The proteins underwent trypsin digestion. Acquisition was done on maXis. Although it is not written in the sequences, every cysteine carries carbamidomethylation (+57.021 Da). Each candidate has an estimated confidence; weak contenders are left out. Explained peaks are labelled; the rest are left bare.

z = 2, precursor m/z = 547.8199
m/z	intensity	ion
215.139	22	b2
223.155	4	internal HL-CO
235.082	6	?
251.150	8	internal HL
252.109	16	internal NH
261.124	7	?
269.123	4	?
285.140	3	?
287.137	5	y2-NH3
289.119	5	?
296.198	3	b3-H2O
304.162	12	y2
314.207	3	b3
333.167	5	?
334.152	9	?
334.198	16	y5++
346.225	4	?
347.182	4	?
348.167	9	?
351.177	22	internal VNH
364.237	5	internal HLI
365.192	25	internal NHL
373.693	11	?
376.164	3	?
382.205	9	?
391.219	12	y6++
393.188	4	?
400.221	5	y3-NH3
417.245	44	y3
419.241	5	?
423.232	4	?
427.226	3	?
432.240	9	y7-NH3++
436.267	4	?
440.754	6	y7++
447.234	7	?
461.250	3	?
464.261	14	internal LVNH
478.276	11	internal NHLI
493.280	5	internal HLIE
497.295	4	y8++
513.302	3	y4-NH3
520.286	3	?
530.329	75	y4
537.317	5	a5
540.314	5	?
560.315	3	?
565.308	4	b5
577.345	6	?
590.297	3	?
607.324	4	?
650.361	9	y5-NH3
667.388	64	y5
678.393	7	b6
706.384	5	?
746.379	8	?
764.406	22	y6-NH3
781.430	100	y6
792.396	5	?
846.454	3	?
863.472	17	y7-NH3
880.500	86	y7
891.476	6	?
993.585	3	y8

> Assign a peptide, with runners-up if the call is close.
  TLVNHLIER (99%)

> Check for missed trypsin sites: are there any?
None.